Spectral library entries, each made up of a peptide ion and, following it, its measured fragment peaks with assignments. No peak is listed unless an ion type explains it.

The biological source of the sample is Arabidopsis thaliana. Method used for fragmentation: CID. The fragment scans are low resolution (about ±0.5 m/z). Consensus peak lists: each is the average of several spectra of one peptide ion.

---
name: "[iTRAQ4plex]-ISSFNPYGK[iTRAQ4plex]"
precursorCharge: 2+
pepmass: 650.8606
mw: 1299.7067
mz: [258.2, 291.3, 348.3, 432.3, 551.3, 561.3, 562.3, 579.4, 590.4, 608.3, 642.1, 665.5, 693.4, 694.4, 722.4, 723.4, 869.5, 870.5, 953.5, 956.5, 957.5, 1043.5, 1044.5]
y: [9, 12, 15, 8, 11, 33, 8, 13, 13, 97, 100, 6, 70, 27, 53, 17, 21, 8, 10, 18, 9, 63, 30]
ion: ["b1", "y1", "y2", "b3", "a4", "b4-18", "b4-18 M+1", "b4", "y4-18", "y4", "prec-18(2+)", "a5", "b5", "b5 M+1", "y5", "y5 M+1", "y6", "y6 M+1", "b7", "y7", "y7 M+1", "y8", "y8 M+1"]
Match confidence: 0.99

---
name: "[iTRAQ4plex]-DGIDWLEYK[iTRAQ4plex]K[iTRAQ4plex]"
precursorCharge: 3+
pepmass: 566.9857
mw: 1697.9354
mz: [364.0, 485.0, 545.3, 546.4, 578.0, 705.2, 720.6, 726.5, 731.5, 855.6, 973.5]
y: [38, 20, 68, 19, 100, 16, 50, 17, 23, 14, 11]
ion: ["y3(2+)", "y5(2+)", "b4", "b4 M+1", "y6(2+)", "b9(2+)", "y9(2+)", "y3", "b5", "y4", "b7"]
Match confidence: 0.99

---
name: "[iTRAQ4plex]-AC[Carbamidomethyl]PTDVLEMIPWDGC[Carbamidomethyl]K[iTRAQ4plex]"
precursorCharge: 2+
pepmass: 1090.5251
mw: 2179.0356
mz: [508.3, 509.2, 689.4, 788.4, 901.5, 906.4, 907.4, 1019.5, 1020.5, 1030.5, 1031.6, 1150.5, 1151.6, 1161.5, 1162.5, 1246.7, 1274.6, 1275.6, 1279.6, 1280.6, 1392.7, 1393.7, 1606.8, 1672.9, 1673.8, 1805.0, 1806.0]
y: [16, 3, 23, 14, 13, 100, 43, 16, 7, 22, 12, 11, 8, 34, 20, 4, 54, 32, 10, 5, 14, 8, 2, 8, 6, 4, 3]
ion: ["y3", "y3 M+1", "b5", "b6", "b7", "y6", "y6 M+1", "y7", "y7 M+1", "b8", "b8 M+1", "y8", "y8 M+1", "b9", "b9 M+1", "a10", "b10", "b10 M+1", "y9", "y9 M+1", "y10", "y10 M+1", "y12", "b13", "b13 M+1", "y14", "y14 M+1"]
Match confidence: 0.99